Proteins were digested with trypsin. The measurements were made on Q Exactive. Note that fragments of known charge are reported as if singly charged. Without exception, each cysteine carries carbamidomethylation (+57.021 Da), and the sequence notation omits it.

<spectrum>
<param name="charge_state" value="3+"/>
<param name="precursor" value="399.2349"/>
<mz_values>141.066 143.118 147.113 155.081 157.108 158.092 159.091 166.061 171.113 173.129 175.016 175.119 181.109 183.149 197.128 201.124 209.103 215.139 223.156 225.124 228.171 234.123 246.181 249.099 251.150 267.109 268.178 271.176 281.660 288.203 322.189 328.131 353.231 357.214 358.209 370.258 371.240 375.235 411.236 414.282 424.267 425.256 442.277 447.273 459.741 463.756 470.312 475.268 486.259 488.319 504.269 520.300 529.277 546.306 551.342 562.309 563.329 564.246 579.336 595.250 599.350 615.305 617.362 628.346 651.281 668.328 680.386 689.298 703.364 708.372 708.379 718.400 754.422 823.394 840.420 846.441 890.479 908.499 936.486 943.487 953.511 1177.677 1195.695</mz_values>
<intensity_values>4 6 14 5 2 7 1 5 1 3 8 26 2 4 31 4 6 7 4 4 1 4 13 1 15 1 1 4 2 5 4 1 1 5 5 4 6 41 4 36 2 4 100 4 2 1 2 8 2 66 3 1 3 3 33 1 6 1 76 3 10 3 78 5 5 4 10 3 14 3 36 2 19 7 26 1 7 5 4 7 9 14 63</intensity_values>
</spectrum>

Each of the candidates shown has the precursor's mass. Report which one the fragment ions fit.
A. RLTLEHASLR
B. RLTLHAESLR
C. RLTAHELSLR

The answer is C. Matched b and y ions stand at 8 for A, 9 for B and 14 for C.

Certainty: secure, 99%
Matched peaks: [(157.108, "y1-H2O+"), (158.092, "y1-NH3+"), (173.129, "int(LS-CO)"), (175.119, "y1+"), (181.109, "int(AH-CO)"), (197.128, "int(LT-H2O)"), (201.124, "int(LS)"), (209.103, "int(AH)"), (215.139, "int(LT)"), (249.099, "int(HE-H2O)"), (267.109, "int(HE)"), (271.176, "y2-NH3+"), (281.660, "b5-NH3++"), (288.203, "y2+"), (353.231, "b3-H2O+"), (358.209, "y3-NH3+"), (371.240, "b3+"), (375.235, "y3+"), (411.236, "b7++"), (414.282, "a4+"), (424.267, "b4-H2O+"), (442.277, "b4+"), (463.756, "y8++"), (470.312, "y4-H2O+"), (488.319, "y4+"), (520.300, "y9++"), (551.342, "a5+"), (562.309, "b5-NH3+"), (579.336, "b5+"), (599.350, "y5-H2O+"), (617.362, "y5+"), (680.386, "a6+"), (708.379, "b6+"), (754.422, "y6+"), (890.479, "b8-H2O+"), (908.499, "b8+"), (1195.695, "parent+")]